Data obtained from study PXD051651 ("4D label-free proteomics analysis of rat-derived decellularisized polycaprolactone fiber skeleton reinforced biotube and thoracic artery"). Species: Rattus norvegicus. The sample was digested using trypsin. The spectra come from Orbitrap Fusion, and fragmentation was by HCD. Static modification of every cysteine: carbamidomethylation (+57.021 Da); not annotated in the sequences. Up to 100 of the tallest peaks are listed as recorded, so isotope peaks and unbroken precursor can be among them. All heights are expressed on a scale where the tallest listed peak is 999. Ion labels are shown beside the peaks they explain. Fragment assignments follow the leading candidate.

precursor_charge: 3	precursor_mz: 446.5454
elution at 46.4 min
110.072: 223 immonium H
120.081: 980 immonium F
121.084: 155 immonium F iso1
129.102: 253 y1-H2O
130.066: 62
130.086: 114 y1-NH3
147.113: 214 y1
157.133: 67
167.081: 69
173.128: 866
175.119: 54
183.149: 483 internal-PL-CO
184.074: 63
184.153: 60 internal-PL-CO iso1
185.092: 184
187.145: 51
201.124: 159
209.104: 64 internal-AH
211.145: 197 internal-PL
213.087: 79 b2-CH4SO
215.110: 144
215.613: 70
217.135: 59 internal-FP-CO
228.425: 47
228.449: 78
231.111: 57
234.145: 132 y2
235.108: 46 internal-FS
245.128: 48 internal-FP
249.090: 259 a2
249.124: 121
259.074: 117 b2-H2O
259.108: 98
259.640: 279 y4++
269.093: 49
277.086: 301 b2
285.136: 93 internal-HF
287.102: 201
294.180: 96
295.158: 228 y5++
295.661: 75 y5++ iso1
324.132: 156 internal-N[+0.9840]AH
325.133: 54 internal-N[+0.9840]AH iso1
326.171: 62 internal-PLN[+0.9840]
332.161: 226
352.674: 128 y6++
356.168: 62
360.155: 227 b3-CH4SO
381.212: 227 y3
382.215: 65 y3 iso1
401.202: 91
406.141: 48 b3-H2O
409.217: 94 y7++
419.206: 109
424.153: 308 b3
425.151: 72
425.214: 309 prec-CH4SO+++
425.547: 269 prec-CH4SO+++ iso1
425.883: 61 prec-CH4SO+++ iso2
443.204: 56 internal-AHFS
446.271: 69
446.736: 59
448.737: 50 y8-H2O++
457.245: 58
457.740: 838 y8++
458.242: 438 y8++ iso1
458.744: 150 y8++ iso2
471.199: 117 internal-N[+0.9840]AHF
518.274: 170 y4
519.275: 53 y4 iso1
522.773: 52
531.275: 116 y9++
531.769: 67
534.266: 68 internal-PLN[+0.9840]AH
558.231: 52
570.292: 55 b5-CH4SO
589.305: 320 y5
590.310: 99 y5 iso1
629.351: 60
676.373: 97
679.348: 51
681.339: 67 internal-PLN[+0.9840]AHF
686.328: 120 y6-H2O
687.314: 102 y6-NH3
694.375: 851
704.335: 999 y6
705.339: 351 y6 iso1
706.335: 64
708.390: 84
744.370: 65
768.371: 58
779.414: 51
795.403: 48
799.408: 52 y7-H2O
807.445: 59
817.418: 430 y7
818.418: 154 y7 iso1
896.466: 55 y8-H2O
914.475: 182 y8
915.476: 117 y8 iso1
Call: M[+15.9949]EFPLN[+0.9840]AHFSK (99%)
Monoisotopic mass: 1336.6122 Da